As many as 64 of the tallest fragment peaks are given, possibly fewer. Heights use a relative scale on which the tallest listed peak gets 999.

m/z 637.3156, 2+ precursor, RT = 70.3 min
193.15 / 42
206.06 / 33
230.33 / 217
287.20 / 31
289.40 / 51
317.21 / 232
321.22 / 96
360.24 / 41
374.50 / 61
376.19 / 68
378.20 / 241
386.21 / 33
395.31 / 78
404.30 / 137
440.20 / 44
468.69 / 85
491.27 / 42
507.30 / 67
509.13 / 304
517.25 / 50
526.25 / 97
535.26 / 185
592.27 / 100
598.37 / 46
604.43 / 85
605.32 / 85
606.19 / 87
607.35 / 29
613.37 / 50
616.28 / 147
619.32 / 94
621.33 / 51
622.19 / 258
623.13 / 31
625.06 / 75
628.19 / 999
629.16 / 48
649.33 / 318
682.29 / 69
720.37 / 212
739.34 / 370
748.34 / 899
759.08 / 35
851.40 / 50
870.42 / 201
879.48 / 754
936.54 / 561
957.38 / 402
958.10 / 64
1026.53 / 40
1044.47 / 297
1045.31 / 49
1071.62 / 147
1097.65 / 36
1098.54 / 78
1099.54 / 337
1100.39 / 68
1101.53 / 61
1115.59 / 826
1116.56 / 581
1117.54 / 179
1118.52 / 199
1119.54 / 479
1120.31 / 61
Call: [TMT6plex]-SSMGGVMGYR
Posterior probability: 99%
Elemental formula: C50[13C]4H89N14[15N]O16S2; Share of listed intensity explained: 57%; Cleavages seen: 9 of 9; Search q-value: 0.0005; Residues the ladder does not order: none
Annotation:
mz,ion
317.21,b1
321.22,y2-NH3
376.19,a2
378.20,y3-NH3
386.21,b2-H2O
395.31,y3
404.30,b2
507.30,a3
517.25,b3-H2O
526.25,y4
535.26,b3
592.27,b4
621.33,a5
628.19,parent-H2O++
649.33,b5
682.29,y6
720.37,a6
739.34,y7
748.34,b6
851.40,a7
870.42,y8
879.48,b7
936.54,b8
957.38,y9
1099.54,b9
1100.39,b9 M+1

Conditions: The sample derives from Paratrimastix pyriformis. The study maps the subcellular proteome of the free-living anaerobic flagellate Paratrimastix pyriformis, which has reduced mitochondria, using LOPIT. Differential centrifugation fractions were TMT-labelled, pooled into one multiplex and split into high-pH reversed-phase fractions, to assign proteins to organelles including those of one-carbon folate metabolism. Sample details: material: cells; tmt channels: differential centrifugation subcellular fractions (LOPIT). Digestion protease: trypsin. MS instrument: Orbitrap Fusion | fragmentation: CID. Expect fragment mass errors of up to 0.5 m/z.